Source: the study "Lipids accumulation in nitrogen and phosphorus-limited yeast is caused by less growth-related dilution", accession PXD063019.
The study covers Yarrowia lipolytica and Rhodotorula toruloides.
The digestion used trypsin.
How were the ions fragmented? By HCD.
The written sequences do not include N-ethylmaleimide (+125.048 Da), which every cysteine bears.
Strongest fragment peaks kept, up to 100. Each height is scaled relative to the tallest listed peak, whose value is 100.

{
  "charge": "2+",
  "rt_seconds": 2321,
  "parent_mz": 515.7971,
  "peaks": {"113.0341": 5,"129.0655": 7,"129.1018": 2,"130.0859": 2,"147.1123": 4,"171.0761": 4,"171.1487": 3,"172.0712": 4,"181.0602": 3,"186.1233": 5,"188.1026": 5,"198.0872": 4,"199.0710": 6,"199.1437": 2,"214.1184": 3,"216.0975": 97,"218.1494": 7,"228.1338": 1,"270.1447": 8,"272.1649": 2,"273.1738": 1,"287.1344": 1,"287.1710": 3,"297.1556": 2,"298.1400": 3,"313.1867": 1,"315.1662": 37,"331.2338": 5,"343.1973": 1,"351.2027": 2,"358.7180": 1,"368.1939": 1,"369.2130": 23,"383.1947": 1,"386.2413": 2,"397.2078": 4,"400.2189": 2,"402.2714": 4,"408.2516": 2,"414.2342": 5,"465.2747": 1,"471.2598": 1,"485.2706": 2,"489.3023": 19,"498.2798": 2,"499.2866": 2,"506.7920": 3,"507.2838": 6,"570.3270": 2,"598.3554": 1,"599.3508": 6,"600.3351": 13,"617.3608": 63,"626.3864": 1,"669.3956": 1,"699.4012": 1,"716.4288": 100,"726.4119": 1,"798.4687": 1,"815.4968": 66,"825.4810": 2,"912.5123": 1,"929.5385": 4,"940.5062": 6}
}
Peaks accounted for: 147.1123 y1 +K | 218.1494 y2 +A | 331.2338 y3 +L | 402.2714 y4 +A | 489.3023 y5 +S | 617.3608 y6 +Q | 716.4288 y7 +V | 358.7180 y7^2 | 815.4968 y8 +V | 408.2516 y8^2 | 929.5385 y9 +N | 465.2747 y9^2 | 216.0975 b2 +TN | 315.1662 b3 +V | 414.2342 b4 +V | 129.1018 y1-H2O | 130.0859 y1-NH3 | 599.3508 y6-H2O | 600.3351 y6-NH3 | 699.4012 y7-NH3 | 798.4687 y8-NH3 | 912.5123 y9-NH3 | 198.0872 b2-H2O | 199.0710 b2-NH3 | 297.1556 b3-H2O | 298.1400 b3-NH3 | 397.2078 b4-NH3 | 188.1026 a2 | 287.1710 a3 | 386.2413 a4 | 506.7920 precursor-H2O^2 | 507.2838 precursor-NH3^2 | 171.1487 VV-CO internal | 186.1233 NV-CO internal | 199.1437 VV internal | 214.1184 NV internal | 228.1338 VQ internal | 287.1344 QSA internal | 313.1867 NVV internal | 343.1973 SALA internal | 400.2189 QSAL internal
Ranked matches:
1. TNVVQSALAK: very strong, 99%
Calculated mass: 1029.5819 Da
Error: -2.1 ppm
Matched intensity: 86%
Bonds covered: 9 of 9
Measured neutral mass: 1029.580 Da
Order not fixed by the main ion series: none